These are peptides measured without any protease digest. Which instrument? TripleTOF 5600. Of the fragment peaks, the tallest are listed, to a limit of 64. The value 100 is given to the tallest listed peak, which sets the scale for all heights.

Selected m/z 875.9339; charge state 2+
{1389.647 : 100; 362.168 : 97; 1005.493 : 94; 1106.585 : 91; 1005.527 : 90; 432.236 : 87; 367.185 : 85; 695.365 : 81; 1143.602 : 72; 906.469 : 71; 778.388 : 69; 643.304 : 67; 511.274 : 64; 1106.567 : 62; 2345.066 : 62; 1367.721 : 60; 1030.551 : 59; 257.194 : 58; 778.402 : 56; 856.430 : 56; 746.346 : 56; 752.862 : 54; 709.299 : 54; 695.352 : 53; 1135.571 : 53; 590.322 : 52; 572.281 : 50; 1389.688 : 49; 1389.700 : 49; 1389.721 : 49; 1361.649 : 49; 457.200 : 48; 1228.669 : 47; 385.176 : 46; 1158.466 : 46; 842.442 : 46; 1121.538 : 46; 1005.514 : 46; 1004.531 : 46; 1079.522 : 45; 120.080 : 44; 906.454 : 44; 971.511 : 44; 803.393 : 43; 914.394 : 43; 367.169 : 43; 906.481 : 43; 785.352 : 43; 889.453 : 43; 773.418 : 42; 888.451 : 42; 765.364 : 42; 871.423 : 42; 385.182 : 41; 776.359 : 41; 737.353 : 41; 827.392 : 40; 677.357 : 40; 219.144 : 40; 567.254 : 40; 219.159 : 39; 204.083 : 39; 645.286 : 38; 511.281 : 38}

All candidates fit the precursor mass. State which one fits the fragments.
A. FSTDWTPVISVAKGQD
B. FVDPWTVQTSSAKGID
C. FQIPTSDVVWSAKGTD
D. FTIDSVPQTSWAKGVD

It is B, FVDPWTVQTSSAKGID.

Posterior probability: 0.99
Fragment ions:
120.080	imm(F)
362.168	b3
590.322	y6
677.357	y7
695.352	y13^2
746.346	b6
752.862	b14^2
778.388	y8
888.451	y9-18
889.453	y9-18 13C
906.454	y9
1005.527	y10
1106.567	y11
1389.700	y13